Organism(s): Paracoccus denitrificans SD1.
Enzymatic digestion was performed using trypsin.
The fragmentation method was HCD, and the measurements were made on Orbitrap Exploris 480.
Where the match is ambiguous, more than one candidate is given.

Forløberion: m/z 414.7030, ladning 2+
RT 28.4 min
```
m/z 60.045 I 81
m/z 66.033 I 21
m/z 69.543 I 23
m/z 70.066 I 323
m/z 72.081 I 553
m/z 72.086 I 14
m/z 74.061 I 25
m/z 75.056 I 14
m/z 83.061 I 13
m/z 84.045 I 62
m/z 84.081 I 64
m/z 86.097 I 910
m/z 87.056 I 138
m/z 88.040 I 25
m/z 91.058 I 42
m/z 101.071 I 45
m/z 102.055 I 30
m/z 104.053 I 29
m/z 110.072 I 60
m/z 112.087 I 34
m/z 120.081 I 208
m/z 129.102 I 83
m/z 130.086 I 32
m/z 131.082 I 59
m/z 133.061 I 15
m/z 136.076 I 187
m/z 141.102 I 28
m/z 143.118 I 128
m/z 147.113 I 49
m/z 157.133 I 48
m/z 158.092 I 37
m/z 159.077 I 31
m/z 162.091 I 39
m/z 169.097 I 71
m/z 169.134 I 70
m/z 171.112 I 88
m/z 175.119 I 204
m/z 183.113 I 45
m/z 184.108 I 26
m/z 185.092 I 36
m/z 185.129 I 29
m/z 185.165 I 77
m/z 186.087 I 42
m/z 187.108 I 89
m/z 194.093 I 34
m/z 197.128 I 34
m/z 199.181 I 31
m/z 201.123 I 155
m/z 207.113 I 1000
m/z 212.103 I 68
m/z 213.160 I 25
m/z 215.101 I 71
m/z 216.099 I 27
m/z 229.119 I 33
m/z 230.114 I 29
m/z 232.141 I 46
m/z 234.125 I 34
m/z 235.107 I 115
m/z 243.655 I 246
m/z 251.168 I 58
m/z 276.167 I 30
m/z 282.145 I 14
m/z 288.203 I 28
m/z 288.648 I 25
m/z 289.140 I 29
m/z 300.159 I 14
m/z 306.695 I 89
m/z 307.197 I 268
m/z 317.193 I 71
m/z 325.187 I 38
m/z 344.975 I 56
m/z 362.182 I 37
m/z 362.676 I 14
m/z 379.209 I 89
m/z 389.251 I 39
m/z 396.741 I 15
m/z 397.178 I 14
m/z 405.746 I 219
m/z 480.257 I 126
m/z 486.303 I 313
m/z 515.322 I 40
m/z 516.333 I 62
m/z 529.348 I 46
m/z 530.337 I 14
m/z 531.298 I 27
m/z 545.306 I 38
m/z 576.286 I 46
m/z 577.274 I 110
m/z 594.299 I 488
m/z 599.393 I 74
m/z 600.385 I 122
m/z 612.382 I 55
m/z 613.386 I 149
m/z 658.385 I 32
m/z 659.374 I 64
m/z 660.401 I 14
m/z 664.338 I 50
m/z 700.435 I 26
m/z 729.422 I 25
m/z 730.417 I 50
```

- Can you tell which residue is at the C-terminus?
  R, that is, arginine.

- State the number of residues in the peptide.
  Its length is 7 residues.

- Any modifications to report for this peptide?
  Nope.

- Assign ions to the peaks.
  175.119: y1, 232.141: y2, 379.209: y3, 480.257: y4, 594.299: y5, 235.107: b2, 158.092: y1-NH3, 362.182: y3-NH3, 576.286: y5-H2O, 577.274: y5-NH3, 288.648: y5-H2O(2+), 289.140: y5-NH3(2+), 362.676: y6-NH3(2+), 60.045: a1, 207.113: a2, 74.061: imm. T, 87.056: imm. N, 112.087: imm. R-NH3, 120.081: imm. F

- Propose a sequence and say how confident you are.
  SFNTFGR, secure, 99%

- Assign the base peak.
  At m/z 207.113: a2, corresponding to the first 2 residues (SF), charge 1+, minus CO.

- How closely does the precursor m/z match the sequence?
  The theoretical m/z is 414.7036, which gives an error of -1.4 ppm.

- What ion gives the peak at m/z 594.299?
  The signal at m/z 594.299 corresponds to y5, namely the last 5 residues (NTFGR), charge 1+.

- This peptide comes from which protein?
  Chorismate synthase (aroC, A1BA52), residues 2 to 8.